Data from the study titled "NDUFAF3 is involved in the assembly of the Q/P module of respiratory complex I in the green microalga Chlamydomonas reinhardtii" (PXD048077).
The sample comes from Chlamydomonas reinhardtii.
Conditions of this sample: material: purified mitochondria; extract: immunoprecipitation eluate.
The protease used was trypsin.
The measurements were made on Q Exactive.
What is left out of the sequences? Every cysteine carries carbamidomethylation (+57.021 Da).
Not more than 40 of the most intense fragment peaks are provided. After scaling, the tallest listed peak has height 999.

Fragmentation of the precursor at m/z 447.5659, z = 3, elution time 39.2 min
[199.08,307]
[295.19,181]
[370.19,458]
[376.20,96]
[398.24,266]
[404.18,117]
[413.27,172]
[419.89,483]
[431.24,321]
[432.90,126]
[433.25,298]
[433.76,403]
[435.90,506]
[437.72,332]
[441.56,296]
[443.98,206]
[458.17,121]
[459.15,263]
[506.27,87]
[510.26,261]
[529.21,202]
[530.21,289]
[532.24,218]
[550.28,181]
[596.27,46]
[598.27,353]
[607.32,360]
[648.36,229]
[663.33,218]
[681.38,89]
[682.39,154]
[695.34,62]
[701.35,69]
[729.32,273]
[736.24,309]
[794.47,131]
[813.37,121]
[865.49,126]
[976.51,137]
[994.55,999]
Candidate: QSMEALIHHFK
How sure: 99%
Mods: none
Formula: C60H93N17O16S
Mass error: +3.9 ppm
Cleavages seen: 5 of 10
Protein match: NADH dehydrogenase subunit 7 (CHLRE_09g405850v5, Q6V9A8)
Location: 377-387
Taxon: Chlamydomonas reinhardtii
Precursor neutral mass: 1339.676 Da
Labelled peaks: y3+ at 431.24, y5+ at 681.38, y6+ at 794.47, y7+ at 865.49, y7++ at 433.25, y8+ at 994.55, b4-H2O+ at 458.17, b4-NH3+ at 459.15, b5-H2O+ at 529.21, parent-H2O+++ at 441.56